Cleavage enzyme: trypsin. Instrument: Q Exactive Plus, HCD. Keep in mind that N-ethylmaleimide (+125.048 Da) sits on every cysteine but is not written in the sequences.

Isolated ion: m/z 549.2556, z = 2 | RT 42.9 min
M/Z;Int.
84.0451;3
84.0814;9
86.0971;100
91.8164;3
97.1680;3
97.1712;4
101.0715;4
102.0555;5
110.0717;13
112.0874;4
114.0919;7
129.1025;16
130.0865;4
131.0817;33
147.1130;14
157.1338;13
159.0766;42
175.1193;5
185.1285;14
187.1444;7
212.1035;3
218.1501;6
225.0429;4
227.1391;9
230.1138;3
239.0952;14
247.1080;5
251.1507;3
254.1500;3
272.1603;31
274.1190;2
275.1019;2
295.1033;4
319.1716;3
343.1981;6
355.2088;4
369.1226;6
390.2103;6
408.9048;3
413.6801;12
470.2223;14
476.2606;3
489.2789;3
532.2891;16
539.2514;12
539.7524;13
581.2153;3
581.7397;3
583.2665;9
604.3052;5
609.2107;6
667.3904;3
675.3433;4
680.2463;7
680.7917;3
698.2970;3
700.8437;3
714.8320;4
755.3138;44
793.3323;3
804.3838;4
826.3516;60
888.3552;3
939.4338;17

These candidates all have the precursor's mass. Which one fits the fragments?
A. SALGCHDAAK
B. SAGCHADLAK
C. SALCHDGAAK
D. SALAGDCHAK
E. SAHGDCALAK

The answer is SALAGDCHAK, option D. b and y ions matched in the spectrum: 8 for A, 6 for B, 8 for C, 13 for D and 5 for E.

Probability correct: 0.99
Peak labels: imm. K-17 (84.08), imm. L/I (86.10), imm. H (110.07), y1-18 (129.10), y1-17 (130.09), a2 (131.08), y1 (147.11), int AL-28 (157.13), b2 (159.08), int AL (185.13), y2 (218.15), b3-18 (254.15), b3 (272.16), b4 (343.20), y3 (355.21), y7^2 (413.68), y8^2 (470.22), y4 (583.27), y5 (698.30), y6 (755.31), y7 (826.35), y8 (939.43)